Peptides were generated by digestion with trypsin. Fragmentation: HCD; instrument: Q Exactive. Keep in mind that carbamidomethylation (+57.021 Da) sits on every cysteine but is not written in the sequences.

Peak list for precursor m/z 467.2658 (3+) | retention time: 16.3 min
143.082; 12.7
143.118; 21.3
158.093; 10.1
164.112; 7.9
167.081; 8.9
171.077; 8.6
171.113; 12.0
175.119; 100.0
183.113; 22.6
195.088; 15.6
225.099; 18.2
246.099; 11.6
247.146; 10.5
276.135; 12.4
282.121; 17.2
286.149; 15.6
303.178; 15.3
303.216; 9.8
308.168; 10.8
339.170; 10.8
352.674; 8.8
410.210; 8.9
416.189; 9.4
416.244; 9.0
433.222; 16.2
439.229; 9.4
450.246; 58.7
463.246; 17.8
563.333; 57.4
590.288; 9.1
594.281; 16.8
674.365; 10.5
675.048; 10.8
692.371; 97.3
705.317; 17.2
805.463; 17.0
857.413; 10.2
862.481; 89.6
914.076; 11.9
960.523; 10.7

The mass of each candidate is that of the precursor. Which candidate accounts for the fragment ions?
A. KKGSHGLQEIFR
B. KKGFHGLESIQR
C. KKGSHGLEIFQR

C - KKGSHGLEIFQR.

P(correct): 99%
Assigned peaks: {"143.118": "GL-CO internal", "158.093": "y1-NH3", "171.113": "GL internal", "175.119": "y1", "195.088": "HG internal", "225.099": "SH internal", "276.135": "FQ internal", "282.121": "GSH internal", "286.149": "y2-NH3", "303.178": "y2", "433.222": "y3-NH3", "450.246": "y3", "563.333": "y4", "674.365": "y5-H2O", "692.371": "y5", "805.463": "y6", "862.481": "y7"}